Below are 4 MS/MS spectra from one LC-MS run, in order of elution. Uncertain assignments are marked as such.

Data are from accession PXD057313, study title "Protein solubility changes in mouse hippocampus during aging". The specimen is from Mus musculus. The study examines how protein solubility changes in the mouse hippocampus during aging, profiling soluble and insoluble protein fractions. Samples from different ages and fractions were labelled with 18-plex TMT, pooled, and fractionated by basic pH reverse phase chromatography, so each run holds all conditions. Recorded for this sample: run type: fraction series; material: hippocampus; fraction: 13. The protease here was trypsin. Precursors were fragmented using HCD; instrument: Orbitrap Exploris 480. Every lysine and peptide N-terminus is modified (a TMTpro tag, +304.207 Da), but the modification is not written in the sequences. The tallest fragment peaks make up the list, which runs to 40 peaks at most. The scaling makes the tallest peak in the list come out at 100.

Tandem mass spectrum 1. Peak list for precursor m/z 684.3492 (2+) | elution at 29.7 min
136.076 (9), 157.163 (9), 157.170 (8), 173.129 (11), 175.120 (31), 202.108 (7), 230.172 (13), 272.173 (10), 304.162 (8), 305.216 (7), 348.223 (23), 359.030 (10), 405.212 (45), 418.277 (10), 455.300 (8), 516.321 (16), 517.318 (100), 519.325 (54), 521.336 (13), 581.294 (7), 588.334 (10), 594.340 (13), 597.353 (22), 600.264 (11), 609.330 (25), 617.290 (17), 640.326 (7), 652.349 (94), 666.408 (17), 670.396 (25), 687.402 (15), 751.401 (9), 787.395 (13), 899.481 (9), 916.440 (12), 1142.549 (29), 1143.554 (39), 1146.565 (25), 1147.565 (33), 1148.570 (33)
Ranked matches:
- M[Oxidation]EAVPDTER | 90%
Modifications: oxidation on M1 | Source protein: (E3-independent) E2 ubiquitin-conjugating enzyme UBE2O (Ube2o, Q6ZPJ3) | Observed mass: 1366.684 Da
Fragment matches: {"175.120": "y1", "304.162": "y2", "305.216": "whole tag", "405.212": "y3", "581.294": "b2", "588.334": "b3-CH4SO", "600.264": "y5-NH3", "617.290": "y5", "652.349": "precursor-CH4SO++", "687.402": "b4-CH4SO", "751.401": "b4", "787.395": "y7", "899.481": "b6-CH4SO", "916.440": "y8"}

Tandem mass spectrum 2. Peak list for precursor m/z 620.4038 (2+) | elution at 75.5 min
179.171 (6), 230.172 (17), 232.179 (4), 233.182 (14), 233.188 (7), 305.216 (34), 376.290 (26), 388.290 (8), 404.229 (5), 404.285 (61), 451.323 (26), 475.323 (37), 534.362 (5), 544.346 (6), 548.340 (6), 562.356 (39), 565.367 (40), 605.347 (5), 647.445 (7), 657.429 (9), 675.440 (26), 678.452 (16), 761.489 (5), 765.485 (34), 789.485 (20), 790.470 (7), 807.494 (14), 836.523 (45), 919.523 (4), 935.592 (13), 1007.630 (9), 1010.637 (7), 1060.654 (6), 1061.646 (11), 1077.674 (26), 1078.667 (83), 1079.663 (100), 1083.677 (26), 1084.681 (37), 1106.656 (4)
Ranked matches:
- VAVTGGK | 25%
- something unlisted | 75%
Observed mass: 1238.793 Da
Fragment matches: {"305.216": "whole tag", "376.290": "a1", "404.285": "b1", "451.323": "y1", "475.323": "b2", "548.340": "y3-NH3", "565.367": "y3", "647.445": "a4", "657.429": "b4-H2O", "675.440": "b4", "761.489": "a6", "765.485": "y5", "789.485": "b6", "836.523": "y6"}

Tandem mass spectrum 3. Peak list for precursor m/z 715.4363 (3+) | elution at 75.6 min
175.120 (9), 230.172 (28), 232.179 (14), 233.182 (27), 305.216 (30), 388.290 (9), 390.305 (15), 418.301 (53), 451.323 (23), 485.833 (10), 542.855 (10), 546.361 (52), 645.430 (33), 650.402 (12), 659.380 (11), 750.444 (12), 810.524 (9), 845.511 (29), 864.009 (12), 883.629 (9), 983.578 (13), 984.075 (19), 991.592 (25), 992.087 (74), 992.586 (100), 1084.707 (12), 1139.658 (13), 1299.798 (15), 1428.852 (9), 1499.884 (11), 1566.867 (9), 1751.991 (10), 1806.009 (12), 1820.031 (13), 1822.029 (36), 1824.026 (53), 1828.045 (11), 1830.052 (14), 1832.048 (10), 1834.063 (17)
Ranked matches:
- LQVAESQNSKK | 99%
Modifications: only the fixed ones | Source protein: VPS9 domain-containing protein 1 (Vps9d1, Q8C190) | Observed mass: 2143.287 Da
Fragment matches: {"305.216": "whole tag", "390.305": "a1", "418.301": "b1", "451.323": "y1", "485.833": "y3++", "542.855": "y4++", "546.361": "b2", "645.430": "b3", "650.402": "y6++", "750.444": "y8++", "845.511": "b5", "864.009": "y10++", "883.629": "y2", "1084.707": "y4", "1299.798": "y6", "1428.852": "y7", "1499.884": "y8"}

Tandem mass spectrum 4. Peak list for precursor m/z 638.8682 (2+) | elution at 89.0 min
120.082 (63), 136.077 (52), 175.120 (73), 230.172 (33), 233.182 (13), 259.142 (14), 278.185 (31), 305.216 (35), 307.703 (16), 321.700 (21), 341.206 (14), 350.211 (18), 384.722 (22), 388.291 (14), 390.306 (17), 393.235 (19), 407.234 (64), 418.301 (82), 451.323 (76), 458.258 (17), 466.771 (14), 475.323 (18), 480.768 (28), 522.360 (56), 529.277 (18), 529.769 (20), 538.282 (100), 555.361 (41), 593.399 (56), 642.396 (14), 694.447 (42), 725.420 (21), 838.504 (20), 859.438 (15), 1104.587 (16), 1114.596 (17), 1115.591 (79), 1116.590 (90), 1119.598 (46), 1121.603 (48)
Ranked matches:
- IGYSLYTR | 80%
- something unlisted | 20%
Observed mass: 1275.722 Da
Fragment matches: {"136.077": "imm. Y", "175.120": "y1", "259.142": "y2-NH3", "305.216": "whole tag", "390.306": "a1", "418.301": "b1", "475.323": "b2", "725.420": "b4", "838.504": "b5", "859.438": "y7"}